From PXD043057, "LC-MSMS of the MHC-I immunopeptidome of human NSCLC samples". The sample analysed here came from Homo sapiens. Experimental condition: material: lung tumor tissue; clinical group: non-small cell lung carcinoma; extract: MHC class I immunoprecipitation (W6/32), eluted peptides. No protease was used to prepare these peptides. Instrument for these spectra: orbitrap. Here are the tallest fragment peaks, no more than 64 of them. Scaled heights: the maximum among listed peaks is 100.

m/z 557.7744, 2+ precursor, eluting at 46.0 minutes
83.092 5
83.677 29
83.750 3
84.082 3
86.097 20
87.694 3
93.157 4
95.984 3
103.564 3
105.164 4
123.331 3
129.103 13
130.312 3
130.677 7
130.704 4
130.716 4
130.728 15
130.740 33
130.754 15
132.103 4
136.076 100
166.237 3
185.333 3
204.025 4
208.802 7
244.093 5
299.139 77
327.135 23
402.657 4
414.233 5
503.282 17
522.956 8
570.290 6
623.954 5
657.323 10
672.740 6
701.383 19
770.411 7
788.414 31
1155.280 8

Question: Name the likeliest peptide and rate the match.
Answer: {"YYSPTKNEI": "98%"}

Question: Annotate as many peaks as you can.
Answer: imm Y at 136.076 | a2 at 299.139 | y7 at 788.414 | b2 at 327.135 | imm L/I at 86.097 | y6 at 701.383 | y4 at 503.282 | y7-H2O at 770.411 | internal PTKNE at 570.290 | internal SPTK at 414.233 | internal NE at 244.093 | y1 at 132.103 | imm K-NH3 at 84.082

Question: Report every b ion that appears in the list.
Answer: b2.